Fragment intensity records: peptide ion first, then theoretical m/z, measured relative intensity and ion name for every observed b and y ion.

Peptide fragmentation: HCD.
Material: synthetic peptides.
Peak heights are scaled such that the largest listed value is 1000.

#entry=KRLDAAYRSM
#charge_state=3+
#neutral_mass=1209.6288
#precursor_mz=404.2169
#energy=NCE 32
[150.0583:80] <y1>
[199.6473:20] <b3^2>
[237.0903:50] <y2>
[257.1608:80] <b4^2>
[278.6310:20] <y4^2>
[285.2033:30] <b2>
[292.6794:20] <b5^2>
[393.1915:260] <y3>
[398.2874:60] <b3>
[513.3143:170] <b4>
[541.7742:150] <y9^2>
[556.2548:1000] <y4>
[584.3515:100] <b5>
[627.2919:480] <y5>
[655.3886:40] <b6>
[698.3290:230] <y6>
[813.3560:30] <y7>

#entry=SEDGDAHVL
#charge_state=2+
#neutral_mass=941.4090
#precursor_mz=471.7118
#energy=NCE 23
[132.1019:30] <y1>
[217.0819:560] <b2>
[231.1703:20] <y2>
[332.1089:100] <b3>
[356.6303:20] <b7^2>
[368.2292:40] <y3>
[406.1645:30] <b8^2>
[428.1958:20] <y8^2>
[439.2664:70] <y4>
[504.1573:10] <b5>
[554.2933:30] <y5>
[611.3148:180] <y6>
[712.2533:30] <b7>
[726.3417:1000] <y7>
[811.3217:20] <b8>
[855.3843:20] <y8>

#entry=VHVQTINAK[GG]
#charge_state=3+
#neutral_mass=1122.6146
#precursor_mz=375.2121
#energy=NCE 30
[223.6215:30] <y3^2>
[232.6344:30] <b4^2>
[237.1346:920] <b2>
[261.1557:1000] <y1>
[283.1583:60] <b5^2>
[332.1928:580] <y2>
[336.2030:580] <b3>
[446.2358:120] <y3>
[464.2616:440] <b4>
[565.3093:560] <b5>
[660.3675:60] <y5>
[678.3933:20] <b6>

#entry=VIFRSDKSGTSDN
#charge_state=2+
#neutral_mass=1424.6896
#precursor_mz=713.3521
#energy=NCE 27
[133.0608:50] <y1>
[213.1598:90] <b2>
[248.0877:50] <y2>
[335.1198:70] <y3>
[436.1674:30] <y4>
[493.1889:40] <y5>
[495.7720:10] <b9^2>
[516.3293:50] <b4>
[533.7416:10] <y10^2>
[546.2958:50] <b10^2>
[580.2209:80] <y6>
[589.8118:70] <b11^2>
[603.3613:10] <b5>
[607.2758:110] <y11^2>
[647.3253:1000] <b12^2>
[663.8179:50] <y12^2>
[708.3159:60] <y7>
[718.3882:130] <b6>
[823.3428:10] <y8>
[846.4832:140] <b7>
[910.3748:30] <y9>
[933.5153:60] <b8>
[990.5367:50] <b9>
[1091.5844:40] <b10>
[1213.5443:50] <y11>

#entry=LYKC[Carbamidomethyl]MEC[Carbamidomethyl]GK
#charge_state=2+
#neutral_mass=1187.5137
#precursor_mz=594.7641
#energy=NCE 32
[147.1128:60] <y1>
[204.1343:110] <y2>
[277.1547:100] <b2>
[364.1649:280] <y3>
[392.6430:10] <y6^2>
[405.2496:10] <b3>
[456.6904:810] <y7^2>
[493.2075:140] <y4>
[538.2221:510] <y8^2>
[565.2803:80] <b4>
[624.2480:270] <y5>
[696.3207:20] <b5>
[784.2786:1000] <y6>
[825.3633:20] <b6>
[912.3736:660] <y7>
[1075.4369:120] <y8>

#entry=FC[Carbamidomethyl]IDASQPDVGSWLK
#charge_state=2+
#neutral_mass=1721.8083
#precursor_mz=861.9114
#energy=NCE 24
[147.1128:40] <y1>
[260.1969:60] <y2>
[308.1064:540] <b2>
[421.1904:120] <b3>
[533.3082:30] <y4>
[536.2173:140] <b4>
[590.3297:140] <y5>
[607.2545:90] <b5>
[689.3981:70] <y6>
[694.2865:30] <b6>
[708.3619:50] <y13^2>
[788.3772:40] <y14^2>
[822.3451:160] <b7>
[901.4778:1000] <y8>
[1029.5364:100] <y9>
[1116.5684:380] <y10>
[1133.4932:30] <b10>
[1187.6055:360] <y11>
[1302.6324:410] <y12>
[1415.7166:300] <y13>
[1576.7101:20] <b14>

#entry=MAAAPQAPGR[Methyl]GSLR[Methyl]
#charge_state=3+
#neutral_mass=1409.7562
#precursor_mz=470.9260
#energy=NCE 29
[189.1346:30] <y1>
[203.0849:160] <b2>
[274.1220:220] <b3>
[345.1591:30] <b4>
[385.7352:20] <y7^2>
[421.2538:40] <y8^2>
[485.2831:40] <y9^2>
[533.8094:1000] <y10^2>
[569.3280:250] <y11^2>
[604.8466:770] <y12^2>
[640.3651:440] <y13^2>

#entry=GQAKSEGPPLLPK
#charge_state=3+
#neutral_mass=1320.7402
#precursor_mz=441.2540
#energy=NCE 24
[147.1128:60] <y1>
[186.0873:210] <b2>
[244.1656:390] <y2>
[257.1244:40] <b3>
[284.1969:30] <y5^2>
[329.6614:30] <b7^2>
[332.7232:290] <y6^2>
[357.2496:100] <y3>
[361.2340:30] <y7^2>
[378.1878:40] <b8^2>
[385.2194:40] <b4>
[426.7141:30] <b9^2>
[470.3337:70] <y4>
[472.2514:20] <b5>
[483.2562:30] <b10^2>
[533.3188:80] <y10^2>
[567.3865:1000] <y5>
[568.8373:740] <y11^2>
[601.2940:50] <b6>
[658.3155:660] <b7>
[664.4392:120] <y6>
[721.4607:90] <y7>
[850.5033:30] <y8>
[937.5353:110] <y9>
[965.5051:10] <b10>

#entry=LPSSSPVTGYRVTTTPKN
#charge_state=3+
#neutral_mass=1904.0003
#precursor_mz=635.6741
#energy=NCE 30
[133.0608:73] <y1>
[211.1441:200] <b2>
[261.1557:36] <y2>
[298.1761:55] <b3>
[358.2085:291] <y3>
[385.2082:36] <b4>
[459.2562:36] <y4>
[472.2402:36] <b5>
[560.3038:36] <y5>
[568.8066:18] <y10^2>
[619.3304:36] <y11^2>
[668.8646:36] <y12^2>
[673.3591:36] <b13^2>
[717.3910:473] <y13^2>
[723.8830:36] <b14^2>
[760.4199:55] <y7>
[760.9070:182] <y14^2>
[774.4069:127] <b15^2>
[804.4230:291] <y15^2>
[847.9390:1000] <y16^2>
[896.4654:345] <y17^2>

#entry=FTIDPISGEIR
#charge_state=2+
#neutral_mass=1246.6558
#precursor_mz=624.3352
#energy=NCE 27
[175.1190:20] <y1>
[249.1234:380] <b2>
[288.2030:50] <y2>
[386.2216:360] <y7^2>
[443.7351:60] <y8^2>
[474.2671:60] <y4>
[477.2344:240] <b4>
[500.2771:20] <y9^2>
[550.8010:10] <y10^2>
[561.2991:130] <y5>
[674.3832:50] <y6>
[687.3712:10] <b6>
[771.4359:1000] <y7>
[886.4629:540] <y8>
[999.5469:350] <y9>
[1100.5946:50] <y10>

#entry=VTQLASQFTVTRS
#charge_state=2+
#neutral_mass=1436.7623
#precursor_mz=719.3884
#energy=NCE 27
[201.1234:150] <b2>
[329.1819:340] <b3>
[442.2660:190] <b4>
[619.3304:180] <y11^2>
[669.8542:130] <y12^2>
[710.3832:180] <y6>
[996.5109:1000] <y9>
[1109.5950:460] <y10>
[1237.6536:160] <y11>